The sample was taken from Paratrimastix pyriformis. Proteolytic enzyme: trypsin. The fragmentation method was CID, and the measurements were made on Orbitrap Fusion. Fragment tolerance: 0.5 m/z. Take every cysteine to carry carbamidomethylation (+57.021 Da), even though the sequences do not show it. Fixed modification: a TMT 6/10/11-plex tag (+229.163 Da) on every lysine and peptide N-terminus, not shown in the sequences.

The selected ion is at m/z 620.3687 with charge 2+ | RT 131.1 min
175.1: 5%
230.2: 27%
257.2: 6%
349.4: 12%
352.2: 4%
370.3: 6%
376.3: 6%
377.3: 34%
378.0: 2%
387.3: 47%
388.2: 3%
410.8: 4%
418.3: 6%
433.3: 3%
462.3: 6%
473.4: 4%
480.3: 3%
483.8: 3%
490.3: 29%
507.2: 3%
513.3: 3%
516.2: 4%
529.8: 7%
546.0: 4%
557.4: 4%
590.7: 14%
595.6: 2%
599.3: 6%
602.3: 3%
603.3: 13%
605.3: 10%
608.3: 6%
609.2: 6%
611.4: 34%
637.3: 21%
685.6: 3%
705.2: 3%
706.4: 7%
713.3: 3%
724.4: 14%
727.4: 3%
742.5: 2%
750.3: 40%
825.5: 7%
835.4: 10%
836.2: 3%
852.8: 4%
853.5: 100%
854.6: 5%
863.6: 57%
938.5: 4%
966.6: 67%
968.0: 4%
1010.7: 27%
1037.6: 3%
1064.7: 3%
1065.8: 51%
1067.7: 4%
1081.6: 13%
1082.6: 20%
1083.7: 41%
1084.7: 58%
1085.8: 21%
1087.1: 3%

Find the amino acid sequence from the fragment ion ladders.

The precursor has m/z 620.3687 and charge 2+, which gives a neutral mass of 1238.723 Da.

y series, C-terminal end first, starting from the mass of water plus a proton (19.018):
y1 175.1: +156.1 = R
y3 387.3: +212.2 = a gap, perhaps D + P, or L/I + V
y4 516.2: +128.9 = E
y5 603.3: +87.1 = S
y6 750.3: +147.0 = F
y7 863.6: +113.3 = L/I
Interval from the last y ion to the full peptide (MH+): 376.1 = F with the terminal +229.16

The b ions, taken from the N-terminus, build up from a proton (1.007):
b1 377.3: +376.3 = F with the terminal +229.16
b2 490.3: +113.0 = L/I
b3 637.3: +147.0 = F
b4 724.4: +87.1 = S
b5 853.5: +129.1 = E
b6 966.6: +113.1 = L/I
b7 1065.8: +99.2 = V
Difference between MH+ less water and the last b ion: 155.9 = R

Sequence matched: FLFSELVR (theoretical mass 1238.723 Da). Caveat: nothing in these steps tells L from I.

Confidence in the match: secure
Peaks accounted for: 175.1: y1; 257.2: y2-NH3; 349.4: a1; 370.3: y3-NH3; 377.3: b1; 387.3: y3; 388.2: y3 isotope; 462.3: a2; 490.3: b2; 516.2: y4; 603.3: y5; 611.4: p-H2O 2+; 637.3: b3; 706.4: b4-H2O; 724.4: b4; 750.3: y6; 825.5: a5; 835.4: b5-H2O; 853.5: b5; 854.6: b5 isotope; 863.6: y7; 938.5: a6; 966.6: b6; 1065.8: b7